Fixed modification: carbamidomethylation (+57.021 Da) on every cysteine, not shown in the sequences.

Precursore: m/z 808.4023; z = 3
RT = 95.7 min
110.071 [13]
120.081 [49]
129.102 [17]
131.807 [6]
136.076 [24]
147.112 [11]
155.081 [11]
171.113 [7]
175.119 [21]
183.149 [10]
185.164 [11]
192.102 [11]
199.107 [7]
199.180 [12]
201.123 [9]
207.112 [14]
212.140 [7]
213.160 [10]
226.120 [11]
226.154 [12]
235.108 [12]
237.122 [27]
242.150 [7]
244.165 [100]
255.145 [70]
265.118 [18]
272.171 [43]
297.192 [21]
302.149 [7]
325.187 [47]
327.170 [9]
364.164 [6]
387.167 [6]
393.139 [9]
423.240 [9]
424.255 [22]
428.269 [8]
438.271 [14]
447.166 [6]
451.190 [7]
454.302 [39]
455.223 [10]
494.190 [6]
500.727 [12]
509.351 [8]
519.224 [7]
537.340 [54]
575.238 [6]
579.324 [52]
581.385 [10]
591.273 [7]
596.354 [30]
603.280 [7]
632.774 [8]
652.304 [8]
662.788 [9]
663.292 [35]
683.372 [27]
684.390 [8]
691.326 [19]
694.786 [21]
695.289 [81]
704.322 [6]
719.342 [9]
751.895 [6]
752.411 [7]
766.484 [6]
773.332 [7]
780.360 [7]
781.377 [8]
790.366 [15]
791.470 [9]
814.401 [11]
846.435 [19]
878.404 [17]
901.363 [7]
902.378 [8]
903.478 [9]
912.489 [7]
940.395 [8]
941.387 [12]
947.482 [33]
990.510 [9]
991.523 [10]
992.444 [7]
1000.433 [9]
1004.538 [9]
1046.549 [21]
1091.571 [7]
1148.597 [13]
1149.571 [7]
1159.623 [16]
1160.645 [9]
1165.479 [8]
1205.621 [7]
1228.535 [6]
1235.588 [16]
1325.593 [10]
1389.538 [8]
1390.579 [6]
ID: YTPTQQGNM(ox)QVLVTYGGDPIPK (confidence 99%)
PTMs: oxidation on M9; Cleavages seen: 11 of 21; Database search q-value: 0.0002; Measured neutral mass: 2422.185 Da; Order not shown by the fragments: Y1-T2, P3-Q5, G7-V11, G16-D18, P19-I20
Peak labels:
ion	m/z
y1	147.112
y2	244.165
y4	454.302
y7	683.372
y8	846.435
y9	947.482
y10	1046.549
y11	1159.623
b2	265.118
b5	591.273
b6	719.342
y1-H2O	129.102
y2-H2O	226.154
a2	237.122
YGGD internal	393.139
QGNM(ox) internal	447.166
PTQQ internal	455.223
Imm-Y	136.076

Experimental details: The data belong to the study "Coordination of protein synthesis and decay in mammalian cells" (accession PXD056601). organism=Mus musculus. The enzyme used for digestion was trypsin. Measured on Orbitrap Exploris 480 (HCD).